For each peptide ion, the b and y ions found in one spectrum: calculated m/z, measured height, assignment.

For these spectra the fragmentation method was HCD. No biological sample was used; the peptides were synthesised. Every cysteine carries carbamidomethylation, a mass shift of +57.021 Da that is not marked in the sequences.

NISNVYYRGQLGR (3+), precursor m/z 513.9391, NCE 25
228.134; 60 (b2)
425.238; 20 (y7²⁺)
506.770; 60 (y8²⁺)
556.304; 30 (y9²⁺)
613.325; 90 (y10²⁺)
656.841; 1000 (y11²⁺)
713.383; 30 (y12²⁺)

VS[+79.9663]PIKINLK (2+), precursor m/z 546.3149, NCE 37
147.113; 510 (y1)
260.197; 270 (y2)
267.074; 120 (b2)
364.755; 20 (y6²⁺)
374.240; 370 (y3)
413.281; 250 (y7²⁺)
487.324; 680 (y4)
615.419; 1000 (y5)
728.503; 490 (y6)
825.556; 230 (y7)

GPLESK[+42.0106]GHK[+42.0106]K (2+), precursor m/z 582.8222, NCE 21
147.113; 360 (y1)
155.081; 330 (b2)
268.166; 370 (b3)
317.218; 470 (y2)
397.208; 390 (b4)
449.243; 220 (y7²⁺)
454.277; 80 (y3)
484.240; 50 (b5)
505.785; 280 (y8²⁺)
509.769; 240 (b9²⁺)
511.299; 550 (y4)
554.311; 380 (y9²⁺)
654.346; 90 (b6)
681.404; 280 (y5)
768.436; 1000 (y6)
848.426; 340 (b8)
897.479; 720 (y7)
1010.563; 280 (y8)
1018.532; 360 (b9)